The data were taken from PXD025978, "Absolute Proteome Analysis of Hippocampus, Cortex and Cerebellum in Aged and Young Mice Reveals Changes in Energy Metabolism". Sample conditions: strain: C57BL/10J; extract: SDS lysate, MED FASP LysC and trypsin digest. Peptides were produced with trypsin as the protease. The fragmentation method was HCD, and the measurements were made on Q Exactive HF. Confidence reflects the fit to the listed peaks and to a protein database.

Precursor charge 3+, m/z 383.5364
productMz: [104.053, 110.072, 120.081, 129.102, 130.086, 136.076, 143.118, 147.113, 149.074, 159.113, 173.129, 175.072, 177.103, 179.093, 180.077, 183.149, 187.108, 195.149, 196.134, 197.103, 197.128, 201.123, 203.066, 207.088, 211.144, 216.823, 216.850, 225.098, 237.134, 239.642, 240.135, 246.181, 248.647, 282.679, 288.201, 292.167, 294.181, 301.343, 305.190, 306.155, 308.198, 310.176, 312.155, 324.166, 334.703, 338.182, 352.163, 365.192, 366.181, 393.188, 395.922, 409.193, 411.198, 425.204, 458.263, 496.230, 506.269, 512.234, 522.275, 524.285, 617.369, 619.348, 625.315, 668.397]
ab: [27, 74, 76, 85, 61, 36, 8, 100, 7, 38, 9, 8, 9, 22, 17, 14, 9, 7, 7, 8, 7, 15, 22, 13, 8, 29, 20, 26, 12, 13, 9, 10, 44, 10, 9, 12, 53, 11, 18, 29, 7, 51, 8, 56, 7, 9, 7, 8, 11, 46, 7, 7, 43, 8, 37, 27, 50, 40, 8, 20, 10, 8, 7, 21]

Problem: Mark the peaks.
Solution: {"147.113": "y1", "310.176": "y2", "425.204": "y3", "512.234": "y4", "625.315": "y5", "506.269": "y9++", "338.182": "b3", "524.285": "b5", "129.102": "y1-H2O", "130.086": "y1-NH3", "292.167": "y2-H2O", "619.348": "b6-H2O", "110.072": "imm H", "136.076": "imm Y"}

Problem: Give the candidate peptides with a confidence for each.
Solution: HISSVLSDYK - fairly confident, 95%

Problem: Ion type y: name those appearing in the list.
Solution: y1, y2, y3, y4, y5 and y9.